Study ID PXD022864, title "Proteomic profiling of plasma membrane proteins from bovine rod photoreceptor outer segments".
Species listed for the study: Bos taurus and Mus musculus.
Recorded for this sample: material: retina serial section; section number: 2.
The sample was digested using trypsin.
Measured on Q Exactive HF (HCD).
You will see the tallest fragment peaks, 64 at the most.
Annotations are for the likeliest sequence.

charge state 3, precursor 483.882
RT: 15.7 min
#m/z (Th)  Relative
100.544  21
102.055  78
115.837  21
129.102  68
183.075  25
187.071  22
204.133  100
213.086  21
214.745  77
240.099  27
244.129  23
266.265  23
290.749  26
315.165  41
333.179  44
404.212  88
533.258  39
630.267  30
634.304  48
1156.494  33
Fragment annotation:
204.133  y2
333.179  y3
404.212  y4
533.258  y5
634.304  y6
244.129  b2
630.267  b5
129.102  y1-H2O
315.165  y3-H2O
187.071  EG internal
102.055  imm(E)
What it could be:
  KDEQEGETEAEGK, 99%
Mods: none; Chemical formula: C57H92N16O28; Calculated monoisotopic mass: 1448.6267 Da; Matched intensity: 68%; Bonds covered: 7 of 12; Protein match: Sodium/potassium/calcium exchanger 1 (Slc24a1, Q91WD8); Position in protein: 787-799; Measured neutral mass: 1448.624 Da; Residues the ladder does not order: K1-D2, E3-E5, G6-E7, G12-K13